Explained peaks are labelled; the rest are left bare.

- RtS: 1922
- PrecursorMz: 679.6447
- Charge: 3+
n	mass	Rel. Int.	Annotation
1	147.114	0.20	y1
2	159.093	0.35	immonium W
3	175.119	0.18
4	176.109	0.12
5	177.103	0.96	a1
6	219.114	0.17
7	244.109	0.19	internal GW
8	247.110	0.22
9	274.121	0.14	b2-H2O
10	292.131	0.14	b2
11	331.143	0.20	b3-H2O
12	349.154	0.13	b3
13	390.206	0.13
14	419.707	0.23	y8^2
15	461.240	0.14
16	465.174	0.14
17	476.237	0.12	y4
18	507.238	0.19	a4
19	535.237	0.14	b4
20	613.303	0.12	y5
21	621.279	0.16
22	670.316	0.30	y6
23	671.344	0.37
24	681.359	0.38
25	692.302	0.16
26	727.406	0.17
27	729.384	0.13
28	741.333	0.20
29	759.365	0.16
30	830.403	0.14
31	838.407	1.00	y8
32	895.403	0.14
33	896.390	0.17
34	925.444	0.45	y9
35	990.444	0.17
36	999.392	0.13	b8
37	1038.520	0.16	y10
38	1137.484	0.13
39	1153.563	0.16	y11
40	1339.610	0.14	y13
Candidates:
* [Carbamidomethyl]-FSGWYDADLSPAGHEEAK [75%]
Measured neutral mass: 2035.912 Da

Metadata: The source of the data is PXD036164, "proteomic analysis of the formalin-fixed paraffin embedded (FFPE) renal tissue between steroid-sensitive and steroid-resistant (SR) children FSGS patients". Derived from Homo sapiens. Protein digestion was performed with trypsin. Acquisition details: instrument Q Exactive HF, fragmentation HCD.